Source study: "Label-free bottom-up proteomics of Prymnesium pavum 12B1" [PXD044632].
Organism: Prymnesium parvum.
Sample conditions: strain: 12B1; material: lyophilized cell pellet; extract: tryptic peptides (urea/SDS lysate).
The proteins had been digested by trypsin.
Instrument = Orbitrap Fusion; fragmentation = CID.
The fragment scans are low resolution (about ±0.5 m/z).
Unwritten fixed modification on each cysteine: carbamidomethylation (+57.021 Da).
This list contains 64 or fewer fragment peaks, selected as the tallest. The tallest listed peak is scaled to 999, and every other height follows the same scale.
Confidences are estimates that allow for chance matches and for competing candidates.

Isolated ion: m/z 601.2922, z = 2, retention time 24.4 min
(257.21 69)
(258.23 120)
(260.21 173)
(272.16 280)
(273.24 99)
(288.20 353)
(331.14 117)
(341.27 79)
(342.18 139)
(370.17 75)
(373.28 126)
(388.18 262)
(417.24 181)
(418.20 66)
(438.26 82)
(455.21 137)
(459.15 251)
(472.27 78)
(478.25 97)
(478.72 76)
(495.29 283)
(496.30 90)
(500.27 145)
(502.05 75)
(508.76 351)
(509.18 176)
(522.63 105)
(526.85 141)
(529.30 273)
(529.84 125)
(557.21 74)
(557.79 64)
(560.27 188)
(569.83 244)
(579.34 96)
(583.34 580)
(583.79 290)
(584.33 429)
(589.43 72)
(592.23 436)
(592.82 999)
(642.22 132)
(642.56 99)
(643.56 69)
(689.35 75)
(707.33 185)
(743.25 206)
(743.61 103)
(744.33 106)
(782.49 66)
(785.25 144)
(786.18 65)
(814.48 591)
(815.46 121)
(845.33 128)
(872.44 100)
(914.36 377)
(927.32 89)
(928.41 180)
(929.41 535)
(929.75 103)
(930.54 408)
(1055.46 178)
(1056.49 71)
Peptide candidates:
- SGKDATFGYQK: 99%
Chemical formula: C53H80N14O18
Theoretical neutral mass: 1200.5775 Da
Precursor mass error: -6.4 ppm
Cleavages seen: 10 of 10
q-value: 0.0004
Protein: Uncharacterized protein (AB1Y20_013387, A0AB34IGJ4)
Measured neutral mass: 1200.570 Da
Order not fixed by the main ion series: none
Assignments: 438.26 -> y3 +YQK, 495.29 -> y4 +G, 642.22 -> y5 +F, 743.25 -> y6 +T, 814.48 -> y7 +A, 929.41 -> y8 +D, 529.30 -> y9++ +K, 557.79 -> y10++ +G, 388.18 -> b4, 459.15 -> b5 +A, 560.27 -> b6 +T, 707.33 -> b7 +F, 927.32 -> b9 +GY, 1055.46 -> b10 +Q, 257.21 -> y2-H2O, 478.25 -> y4-NH3, 370.17 -> b4-H2O, 689.35 -> b7-H2O, 592.23 -> prec-H2O++, 496.30 -> y4 isotope, 815.46 -> y7 isotope, 1056.49 -> b10 isotope